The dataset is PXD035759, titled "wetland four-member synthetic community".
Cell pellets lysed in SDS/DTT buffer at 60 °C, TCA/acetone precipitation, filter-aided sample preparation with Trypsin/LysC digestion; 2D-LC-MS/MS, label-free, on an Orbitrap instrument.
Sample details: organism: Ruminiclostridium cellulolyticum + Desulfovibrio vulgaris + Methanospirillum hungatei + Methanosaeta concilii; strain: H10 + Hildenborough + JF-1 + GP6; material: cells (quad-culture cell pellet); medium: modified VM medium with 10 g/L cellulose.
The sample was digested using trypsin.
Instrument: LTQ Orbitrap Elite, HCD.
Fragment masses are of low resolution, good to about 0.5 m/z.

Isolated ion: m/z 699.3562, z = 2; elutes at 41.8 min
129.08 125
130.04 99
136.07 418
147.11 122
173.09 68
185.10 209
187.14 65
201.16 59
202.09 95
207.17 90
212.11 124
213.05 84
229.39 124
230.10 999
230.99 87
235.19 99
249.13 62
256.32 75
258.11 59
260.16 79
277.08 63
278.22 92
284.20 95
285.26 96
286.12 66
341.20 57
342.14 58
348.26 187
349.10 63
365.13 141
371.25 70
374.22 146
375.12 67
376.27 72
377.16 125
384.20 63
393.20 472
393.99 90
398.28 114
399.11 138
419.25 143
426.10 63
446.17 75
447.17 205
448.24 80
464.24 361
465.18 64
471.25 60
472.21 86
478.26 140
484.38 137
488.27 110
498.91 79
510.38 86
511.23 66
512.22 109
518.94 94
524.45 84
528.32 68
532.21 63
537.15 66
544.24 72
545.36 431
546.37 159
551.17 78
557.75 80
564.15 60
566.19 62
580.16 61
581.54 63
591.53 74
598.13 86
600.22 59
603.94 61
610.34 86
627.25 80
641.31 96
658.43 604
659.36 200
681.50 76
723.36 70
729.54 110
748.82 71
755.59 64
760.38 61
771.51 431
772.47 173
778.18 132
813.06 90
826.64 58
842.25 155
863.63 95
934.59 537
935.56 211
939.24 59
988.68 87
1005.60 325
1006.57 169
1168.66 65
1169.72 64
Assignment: DNYAYILGNNLK - high, 99%
Theoretical neutral mass: 1396.6987 Da
Precursor mass error: -0.6 ppm
Explained intensity: 56%
Cleavages seen: 10 of 11
Source protein: SEC-C motif domain protein (Ccel_2572, B8I6Q8)
Organism: Ruminiclostridium cellulolyticum
Neutral mass: 1396.698 Da
Residues the ladder does not order: D1-N2
Fragment matches: 129.08 [y1-H2O]; 136.07 [imm. Y]; 147.11 [y1]; 202.09 [a2]; 212.11 [b2-H2O]; 230.10 [b2]; 260.16 [y2]; 365.13 [a3]; 374.22 [y3]; 376.27 [b3-NH3]; 393.20 [b3]; 446.17 [b4-H2O]; 447.17 [b4-NH3]; 448.24 [b4-NH3 isotope]; 464.24 [b4]; 465.18 [b4 isotope]; 471.25 [y4-NH3]; 488.27 [y4]; 528.32 [y5-NH3]; 545.36 [y5]; 546.37 [y5 isotope]; 610.34 [b5-NH3]; 627.25 [b5]; 658.43 [y6]; 659.36 [y6 isotope]; 723.36 [b6-NH3]; 771.51 [y7]; 772.47 [y7 isotope]; 934.59 [y8]; 935.56 [y8 isotope]; 1005.60 [y9]; 1006.57 [y9 isotope]; 1168.66 [y10]